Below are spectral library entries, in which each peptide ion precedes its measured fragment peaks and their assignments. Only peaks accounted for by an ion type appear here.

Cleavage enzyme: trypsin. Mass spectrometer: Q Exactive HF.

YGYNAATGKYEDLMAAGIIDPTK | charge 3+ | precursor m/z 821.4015
221.092; 13% = b2
248.160; 10% = y2
278.113; 10% = int. YN
327.203; 9% = y3-H2O
345.213; 100% = y3
406.171; 10% = int. GYNA
460.242; 30% = y4
498.194; 9% = b4
569.229; 11% = b5
573.325; 26% = y5
667.286; 18% = b12^2
686.401; 12% = y6
743.431; 90% = y7
814.469; 70% = y8
885.504; 82% = y9
947.477; 10% = y18^2
947.985; 13% = y18^2 isotope
1016.546; 34% = y10
1040.028; 10% = y20^2
1244.660; 11% = y12
1333.573; 15% = b12
1446.648; 10% = b13
How sure: 99%